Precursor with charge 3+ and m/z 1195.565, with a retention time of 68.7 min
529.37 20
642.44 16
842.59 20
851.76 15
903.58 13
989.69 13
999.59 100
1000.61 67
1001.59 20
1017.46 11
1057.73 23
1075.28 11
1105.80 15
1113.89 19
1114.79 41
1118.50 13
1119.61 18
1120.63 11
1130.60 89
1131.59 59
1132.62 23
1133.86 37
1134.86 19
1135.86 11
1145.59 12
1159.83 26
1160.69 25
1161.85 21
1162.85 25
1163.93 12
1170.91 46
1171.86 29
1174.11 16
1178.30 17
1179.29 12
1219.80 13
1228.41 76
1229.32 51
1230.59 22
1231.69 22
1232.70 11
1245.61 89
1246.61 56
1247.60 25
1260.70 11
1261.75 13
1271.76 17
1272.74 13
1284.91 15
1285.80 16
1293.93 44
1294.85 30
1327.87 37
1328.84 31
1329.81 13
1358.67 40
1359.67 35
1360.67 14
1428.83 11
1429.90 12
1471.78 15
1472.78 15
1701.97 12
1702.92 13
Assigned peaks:
999.59 y8+
1130.60 y9+
1245.61 y10+
1358.67 y11+
1471.78 y12+
1133.86 y28+++
903.58 b8+
1017.46 b9+
1145.59 b10+
1260.70 b11+
1057.73 b18++
1170.91 b20++
1228.41 b21++
1293.93 b22++
1284.91 y21++ or b22-H2O++
1000.61 y8+ isotope
1131.59 y9+ isotope
1246.61 y10+ isotope
1359.67 y11+ isotope
1472.78 y12+ isotope
Assignment: ADAQQNKFNKDQQSAFYEILN(+0.98)MPNLNEEQR 0.70; or ADAQQNKFNKDQQSAFYEILNMPNLN(+0.98)EEQR 0.10; or ADAQQNKFNKDQQSAFYEILNMPN(+0.98)LNEEQR 0.05
These differ only in where the modification sits.
Protein's organism: Staphylococcus aureus

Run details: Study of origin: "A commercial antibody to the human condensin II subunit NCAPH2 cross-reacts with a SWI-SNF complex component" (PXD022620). Sample organism: Homo sapiens. Digestion of the proteins employed trypsin. Fragmentation technique: CID. MS2 resolution: low (0.5 m/z tolerance).